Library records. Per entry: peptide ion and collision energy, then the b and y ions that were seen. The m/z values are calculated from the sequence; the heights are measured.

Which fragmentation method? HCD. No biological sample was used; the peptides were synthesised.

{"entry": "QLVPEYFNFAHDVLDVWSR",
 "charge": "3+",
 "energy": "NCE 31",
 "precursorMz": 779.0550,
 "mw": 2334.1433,
 "mzs": [1768.844, 1605.781, 1458.712, 1346.653, 1344.670, 1197.601, 1126.564, 1047.508, 997.973, 989.505, 949.447, 944.467, 884.926, 874.478, 803.394, 775.410, 730.377, 729.860, 672.838, 662.326, 599.304, 567.314, 563.786, 547.299, 448.230, 341.218, 262.151, 242.150, 175.119],
 "intensities": [1, 3, 8, 3, 9, 19, 27, 6, 40, 32, 6, 1, 14, 20, 10, 19, 10, 7, 4, 17, 4, 1, 16, 54, 19, 74, 11, 100, 12],
 "label": ["y14", "y13", "y12", "b11", "y11", "y10", "y9", "y17(2+)", "y16(2+)", "y8", "y15(2+)", "b16(2+)", "y14(2+)", "y7", "y13(2+)", "y6", "b6", "y12(2+)", "y11(2+)", "y5", "y10(2+)", "b5", "y9(2+)", "y4", "y3", "b3", "y2", "b2", "y1"]}

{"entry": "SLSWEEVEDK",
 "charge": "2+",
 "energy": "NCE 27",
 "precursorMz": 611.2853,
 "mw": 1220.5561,
 "mzs": [1021.447, 934.415, 748.336, 619.293, 511.227, 490.251, 467.711, 391.182, 288.155, 262.140, 201.123, 147.113],
 "intensities": [100, 30, 53, 18, 16, 16, 9, 10, 15, 11, 66, 33],
 "label": ["y8", "y7", "y6", "y5", "y8(2+)", "y4", "y7(2+)", "y3", "b3", "y2", "b2", "y1"]}

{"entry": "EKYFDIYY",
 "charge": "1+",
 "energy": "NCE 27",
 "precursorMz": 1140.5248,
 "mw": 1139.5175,
 "mzs": [1011.482, 959.451, 796.388, 720.324, 683.304, 568.277, 421.208, 345.145, 258.145],
 "intensities": [6, 68, 100, 6, 80, 35, 47, 12, 24],
 "label": ["y7", "b7", "b6", "y5", "b5", "b4", "b3", "y2", "b2"]}

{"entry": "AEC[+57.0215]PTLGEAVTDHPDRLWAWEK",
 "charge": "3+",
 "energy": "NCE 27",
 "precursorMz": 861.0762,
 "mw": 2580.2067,
 "mzs": [1337.675, 1200.616, 1191.071, 1111.055, 1103.563, 1062.529, 1012.005, 988.536, 955.463, 926.952, 777.378, 672.302, 669.341, 600.812, 533.272, 462.235, 361.118, 276.155, 201.087, 147.113],
 "intensities": [11, 8, 16, 100, 5, 16, 22, 7, 59, 9, 5, 4, 16, 4, 8, 6, 42, 3, 21, 4],
 "label": ["y10", "y9", "y20(2+)", "y19(2+)", "y8", "y18(2+)", "y17(2+)", "y7", "y16(2+)", "y15(2+)", "y12(2+)", "b6", "y10(2+)", "y9(2+)", "y4", "y3", "b3", "y2", "b2", "y1"]}

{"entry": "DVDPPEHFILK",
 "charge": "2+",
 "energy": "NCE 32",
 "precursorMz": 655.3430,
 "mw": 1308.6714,
 "mzs": [1163.573, 1095.583, 1050.489, 980.556, 937.405, 883.504, 790.337, 786.451, 657.408, 597.830, 548.295, 524.235, 520.349, 490.782, 442.255, 427.182, 393.729, 373.281, 330.130, 329.208, 260.197, 215.103, 147.113],
 "intensities": [1, 4, 1, 26, 1, 19, 1, 3, 4, 1, 4, 1, 3, 100, 15, 1, 1, 2, 9, 1, 8, 22, 10],
 "label": ["b10", "y9", "b9", "y8", "b8", "y7", "b7", "y6", "y5", "y10(2+)", "y9(2+)", "b5", "y4", "y8(2+)", "y7(2+)", "b4", "y6(2+)", "y3", "b3", "y5(2+)", "y2", "b2", "y1"]}

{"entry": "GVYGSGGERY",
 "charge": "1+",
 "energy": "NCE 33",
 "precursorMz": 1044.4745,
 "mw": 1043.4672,
 "mzs": [888.385, 863.401, 725.321, 707.299, 581.268, 377.182, 338.182],
 "intensities": [22, 100, 26, 16, 31, 13, 98],
 "label": ["y8", "b9", "y7", "b8", "y5", "b4", "y2"]}

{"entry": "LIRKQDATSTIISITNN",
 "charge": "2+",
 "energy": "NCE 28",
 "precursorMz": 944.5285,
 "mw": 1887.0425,
 "mzs": [1540.906, 1427.822, 1340.790, 1227.706, 1114.621, 878.502, 821.480, 770.956, 754.457, 714.414, 670.898, 661.352, 614.356, 557.814, 548.267, 461.235, 383.277, 348.151, 247.104, 133.061],
 "intensities": [39, 14, 100, 59, 13, 35, 25, 27, 33, 60, 50, 14, 44, 18, 34, 18, 13, 72, 37, 7],
 "label": ["b14", "b13", "b12", "b11", "b10", "b16(2+)", "b15(2+)", "b14(2+)", "b6", "b13(2+)", "b12(2+)", "y6", "b11(2+)", "b10(2+)", "y5", "y4", "b3", "y3", "y2", "y1"]}

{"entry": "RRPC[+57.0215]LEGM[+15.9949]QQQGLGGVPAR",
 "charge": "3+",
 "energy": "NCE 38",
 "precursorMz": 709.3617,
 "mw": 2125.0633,
 "mzs": [1110.601, 982.543, 854.484, 842.904, 726.426, 669.404, 556.320, 499.299, 406.713, 343.209, 313.210, 285.650, 175.119, 157.108],
 "intensities": [12, 19, 46, 12, 100, 14, 73, 14, 31, 56, 16, 12, 90, 11],
 "label": ["y11", "y10", "y9", "b15(2+)", "y8", "y7", "y6", "y5", "b6(2+)", "y3", "b2", "b4(2+)", "y1", "b2(2+)"]}

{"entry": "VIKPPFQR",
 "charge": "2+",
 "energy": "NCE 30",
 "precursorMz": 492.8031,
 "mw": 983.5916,
 "mzs": [885.531, 772.446, 644.352, 547.299, 443.269, 438.307, 386.727, 322.679, 274.153, 213.160, 175.119],
 "intensities": [1, 21, 100, 13, 1, 1, 26, 24, 1, 6, 8],
 "label": ["y7", "y6", "y5", "y4", "y7(2+)", "b4", "y6(2+)", "y5(2+)", "y4(2+)", "b2", "y1"]}

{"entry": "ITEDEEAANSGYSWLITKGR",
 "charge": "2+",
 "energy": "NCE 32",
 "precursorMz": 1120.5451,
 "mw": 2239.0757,
 "mzs": [1781.882, 1652.839, 1523.797, 1452.759, 1381.722, 1267.679, 1180.647, 1123.626, 1064.003, 1013.479, 960.562, 948.958, 891.444, 873.531, 788.331, 717.294, 687.451, 574.367, 461.283, 459.209, 360.235, 232.140, 215.139, 175.119],
 "intensities": [11, 24, 58, 88, 100, 67, 68, 25, 14, 10, 46, 10, 8, 31, 9, 10, 35, 44, 100, 22, 35, 37, 18, 16],
 "label": ["y16", "y15", "y14", "y13", "y12", "y11", "y10", "y9", "y19(2+)", "y18(2+)", "y8", "y17(2+)", "y16(2+)", "y7", "b7", "b6", "y6", "y5", "y4", "b4", "y3", "y2", "b2", "y1"]}

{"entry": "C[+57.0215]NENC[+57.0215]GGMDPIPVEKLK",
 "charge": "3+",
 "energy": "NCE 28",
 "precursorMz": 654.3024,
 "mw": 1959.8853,
 "mzs": [1169.660, 1038.619, 1038.307, 923.592, 923.280, 900.935, 843.913, 826.540, 792.240, 779.392, 735.219, 722.370, 713.456, 678.197, 642.355, 616.403, 613.844, 519.813, 518.166, 517.334, 462.300, 404.123, 388.292, 357.231, 275.081, 260.197, 147.113],
 "intensities": [2, 5, 27, 25, 3, 2, 8, 2, 12, 6, 3, 5, 100, 7, 6, 4, 1, 2, 4, 5, 8, 4, 2, 31, 7, 2, 8],
 "label": ["y10", "y9", "b9", "y8", "b8", "y16(2+)", "y15(2+)", "y7", "b7", "y14(2+)", "b6", "y13(2+)", "y6", "b5", "y12(2+)", "y5", "y11(2+)", "y9(2+)", "b4", "y4", "y8(2+)", "b3", "y3", "y6(2+)", "b2", "y2", "y1"]}

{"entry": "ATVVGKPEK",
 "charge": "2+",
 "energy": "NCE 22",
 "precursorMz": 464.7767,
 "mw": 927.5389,
 "mzs": [756.461, 657.393, 558.325, 429.258, 378.734, 371.229, 272.160, 173.092, 147.113],
 "intensities": [38, 98, 52, 29, 100, 27, 23, 41, 25],
 "label": ["y7", "y6", "y5", "y8(2+)", "y7(2+)", "b4", "b3", "b2", "y1"]}